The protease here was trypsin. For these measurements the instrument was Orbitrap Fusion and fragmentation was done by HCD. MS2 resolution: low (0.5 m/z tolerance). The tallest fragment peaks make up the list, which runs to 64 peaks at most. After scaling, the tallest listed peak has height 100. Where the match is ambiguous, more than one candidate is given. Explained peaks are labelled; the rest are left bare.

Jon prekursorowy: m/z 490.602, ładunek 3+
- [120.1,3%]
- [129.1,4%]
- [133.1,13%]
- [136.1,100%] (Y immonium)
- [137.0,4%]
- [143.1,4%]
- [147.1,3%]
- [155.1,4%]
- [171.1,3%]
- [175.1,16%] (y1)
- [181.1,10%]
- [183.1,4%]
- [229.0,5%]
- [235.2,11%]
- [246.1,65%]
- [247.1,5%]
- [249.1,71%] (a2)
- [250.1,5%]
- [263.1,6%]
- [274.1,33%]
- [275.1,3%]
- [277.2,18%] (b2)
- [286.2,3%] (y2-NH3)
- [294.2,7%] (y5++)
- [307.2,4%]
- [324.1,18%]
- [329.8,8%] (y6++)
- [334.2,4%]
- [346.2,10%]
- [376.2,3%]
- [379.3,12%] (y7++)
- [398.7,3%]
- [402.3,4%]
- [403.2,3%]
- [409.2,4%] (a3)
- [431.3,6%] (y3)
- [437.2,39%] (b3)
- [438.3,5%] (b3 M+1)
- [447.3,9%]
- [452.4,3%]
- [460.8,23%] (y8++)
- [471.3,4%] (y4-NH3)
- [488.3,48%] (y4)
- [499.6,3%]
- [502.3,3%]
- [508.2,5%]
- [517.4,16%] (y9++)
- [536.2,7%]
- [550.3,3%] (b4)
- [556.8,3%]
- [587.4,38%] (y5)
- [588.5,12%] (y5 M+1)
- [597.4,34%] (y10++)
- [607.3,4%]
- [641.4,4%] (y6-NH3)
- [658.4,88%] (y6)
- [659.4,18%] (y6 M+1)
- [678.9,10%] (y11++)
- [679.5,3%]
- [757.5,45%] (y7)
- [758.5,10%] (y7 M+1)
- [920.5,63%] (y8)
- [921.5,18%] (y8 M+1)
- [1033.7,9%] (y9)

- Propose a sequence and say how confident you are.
  LYC(+57.02)IYVAVGQKR 99%

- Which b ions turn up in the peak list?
  b2, b3 and b4.

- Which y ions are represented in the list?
  y1, y3, y4, y5, y6, y7, y8, y9, y10 and y11.